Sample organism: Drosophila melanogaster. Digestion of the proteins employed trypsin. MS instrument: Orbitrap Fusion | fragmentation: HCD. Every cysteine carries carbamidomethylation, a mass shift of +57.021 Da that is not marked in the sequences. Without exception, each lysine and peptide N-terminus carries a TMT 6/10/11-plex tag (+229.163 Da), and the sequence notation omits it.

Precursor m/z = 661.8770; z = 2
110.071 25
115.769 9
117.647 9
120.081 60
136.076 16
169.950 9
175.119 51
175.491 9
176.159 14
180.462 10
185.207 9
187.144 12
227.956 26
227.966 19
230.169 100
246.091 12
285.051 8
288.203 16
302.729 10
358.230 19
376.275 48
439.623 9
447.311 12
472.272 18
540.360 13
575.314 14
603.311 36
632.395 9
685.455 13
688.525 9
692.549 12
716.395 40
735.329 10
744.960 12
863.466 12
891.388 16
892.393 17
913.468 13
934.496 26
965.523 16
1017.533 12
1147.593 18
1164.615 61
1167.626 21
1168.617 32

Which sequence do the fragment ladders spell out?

Charge 2+ and m/z 661.8770 put the neutral mass of the precursor at 1321.739 Da.

Stepping through the y ions from the C-terminus, beginning from water plus a proton (19.018):
y1 175.119: +156.101 = R
y2 288.203: +113.084 = L/I
y? 965.523: +677.320 = a gap that this step does not resolve
Subtracting the last y ion from MH+: 357.22 = Q with the terminal +229.16

b ions: N-terminus first, starting mass one proton (1.007):
b1 358.230: +357.223 = Q with the terminal +229.16
b2 472.272: +114.042 = N
b3 603.311: +131.039 = M
b4 716.395: +113.084 = L/I
b5 863.466: +147.071 = F
b6 934.496: +71.030 = A
From the end of the b ladder to the whole peptide (MH+, less water): 370.24 = a gap that this step does not resolve

Given the precursor mass, the b ion at 934.496 and the y ion at 288.203 break bonds that are 101.05 apart: T

The peptide comes out as QNMIFATIR, calculated mass 1321.738 Da. The masses do not tell L from I, so that choice is not read from the ladders.

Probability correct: 0.99
Peaks accounted for: 120.08 [immonium F], 175.12 [y1], 230.17 [intact tag], 288.20 [y2], 358.23 [b1], 472.27 [b2], 575.31 [a3], 603.31 [b3], 716.40 [b4], 863.47 [b5], 934.50 [b6], 965.52 [y8], 1017.53 [b7-H2O]